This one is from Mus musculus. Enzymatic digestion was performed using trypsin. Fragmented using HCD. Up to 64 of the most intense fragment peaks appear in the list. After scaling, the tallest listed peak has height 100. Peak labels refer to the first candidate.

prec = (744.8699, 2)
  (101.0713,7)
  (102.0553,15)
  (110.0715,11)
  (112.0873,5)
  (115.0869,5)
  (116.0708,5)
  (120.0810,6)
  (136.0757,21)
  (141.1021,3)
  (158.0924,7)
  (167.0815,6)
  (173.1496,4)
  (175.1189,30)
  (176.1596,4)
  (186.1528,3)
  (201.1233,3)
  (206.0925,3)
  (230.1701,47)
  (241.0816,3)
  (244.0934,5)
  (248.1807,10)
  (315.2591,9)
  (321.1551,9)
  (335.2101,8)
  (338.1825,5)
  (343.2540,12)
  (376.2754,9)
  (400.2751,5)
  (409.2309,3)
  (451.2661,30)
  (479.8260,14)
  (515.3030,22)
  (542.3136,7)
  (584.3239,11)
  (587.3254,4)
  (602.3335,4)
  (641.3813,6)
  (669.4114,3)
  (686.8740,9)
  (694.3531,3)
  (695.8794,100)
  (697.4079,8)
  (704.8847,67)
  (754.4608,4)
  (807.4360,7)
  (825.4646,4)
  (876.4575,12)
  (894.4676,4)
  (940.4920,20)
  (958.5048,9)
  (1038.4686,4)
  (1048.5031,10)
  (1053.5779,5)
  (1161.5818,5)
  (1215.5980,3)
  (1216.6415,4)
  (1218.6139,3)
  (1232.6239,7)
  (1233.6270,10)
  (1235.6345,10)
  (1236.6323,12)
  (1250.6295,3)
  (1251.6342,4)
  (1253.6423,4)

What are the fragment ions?
695.8794 p-98^2, 230.1701 cleaved tag, 451.2661 y3, 175.1189 y1, 515.3030 b3, 136.0757 immonium Y, 940.4920 b7-98, 343.2540 b1, 876.4575 y7-98, 584.3239 b4-98, 1048.5031 y9-98, 321.1551 y2-17, 315.2591 a1, 697.4079 b5-98, 101.0713 immonium Q, 807.4360 y6, 158.0924 y1-17, 338.1825 y2, 1053.5779 b8-98, 112.0873 immonium R-17, 400.2751 b2, 244.0934 int. QD, 1216.6415 b9-98, 825.4646 b6-98, 1038.4686 b7, 694.3531 y5

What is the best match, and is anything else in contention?
[+229.1629]-LGDS[+79.9663]LQDLYR
ID confidence: 99%
Other candidates: none found

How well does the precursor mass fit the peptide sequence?
Theoretical m/z 744.8685; mass error +1.9 ppm.

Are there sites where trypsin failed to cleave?
Missed sites: 0.